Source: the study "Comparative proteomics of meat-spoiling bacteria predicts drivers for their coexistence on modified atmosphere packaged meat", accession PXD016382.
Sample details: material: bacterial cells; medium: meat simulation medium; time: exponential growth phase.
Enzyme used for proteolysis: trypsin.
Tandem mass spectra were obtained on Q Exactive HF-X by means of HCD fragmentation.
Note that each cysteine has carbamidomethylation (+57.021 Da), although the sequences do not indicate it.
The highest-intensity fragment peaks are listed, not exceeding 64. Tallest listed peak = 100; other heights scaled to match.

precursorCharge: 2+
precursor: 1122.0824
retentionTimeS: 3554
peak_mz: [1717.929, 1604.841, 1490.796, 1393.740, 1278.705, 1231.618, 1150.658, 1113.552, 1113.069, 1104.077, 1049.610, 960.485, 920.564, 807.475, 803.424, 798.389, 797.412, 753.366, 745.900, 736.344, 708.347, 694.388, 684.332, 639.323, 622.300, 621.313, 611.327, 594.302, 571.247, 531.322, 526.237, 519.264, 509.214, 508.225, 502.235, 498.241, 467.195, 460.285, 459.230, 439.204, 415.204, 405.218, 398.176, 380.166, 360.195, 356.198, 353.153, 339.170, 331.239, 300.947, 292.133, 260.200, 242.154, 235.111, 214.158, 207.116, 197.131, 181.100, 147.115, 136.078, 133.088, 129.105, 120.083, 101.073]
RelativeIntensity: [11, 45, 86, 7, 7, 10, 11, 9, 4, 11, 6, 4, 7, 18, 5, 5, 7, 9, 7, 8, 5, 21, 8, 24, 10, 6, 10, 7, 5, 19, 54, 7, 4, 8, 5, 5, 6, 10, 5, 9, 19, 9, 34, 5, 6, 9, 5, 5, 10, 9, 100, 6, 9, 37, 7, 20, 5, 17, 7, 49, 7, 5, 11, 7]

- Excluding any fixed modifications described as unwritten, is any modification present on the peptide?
  No modification to report.

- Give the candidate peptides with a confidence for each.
  SFYQINPDQTEILYAEALK, confident

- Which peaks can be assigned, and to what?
  101.073: Imm-Q, 120.083: Imm-F, 129.105: y1-H2O, 136.078: Imm-Y, 147.115: y1, 207.116: a2, 214.158: int. QI-CO, 235.111: b2, 242.154: int. QI, 260.200: y2, 292.133: int. YQ, 331.239: y3, 356.198: int. QIN, 380.166: b3-H2O, 398.176: b3, 405.218: int. YQI, 439.204: int. FYQ, 460.285: y4, 498.241: a4, 508.225: b4-H2O, 509.214: b4-NH3, 519.264: int. YQIN, 526.237: b4, 531.322: y5, 571.247: int. PDQTE, 611.327: a5, 621.313: b5-H2O, 622.300: b5-NH3, 639.323: b5, 684.332: int. PDQTEI, 694.388: y6, 736.344: b6-NH3, 745.900: y13²⁺, 753.366: b6, 807.475: y7, 920.564: y8, 1049.610: y9, 1113.069: precursor-H2O²⁺, 1150.658: y10, 1278.705: y11, 1393.740: y12, 1490.796: y13, 1604.841: y14, 1717.929: y15

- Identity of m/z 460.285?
  The ion y4 gives the peak at m/z 460.285; it corresponds to the last 4 residues (EALK), charge 1+.

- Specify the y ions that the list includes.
  y1, y2, y3, y4, y5, y6, y7, y8, y9, y10, y11, y12, y13, y14 and y15.

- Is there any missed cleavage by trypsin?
  It has none.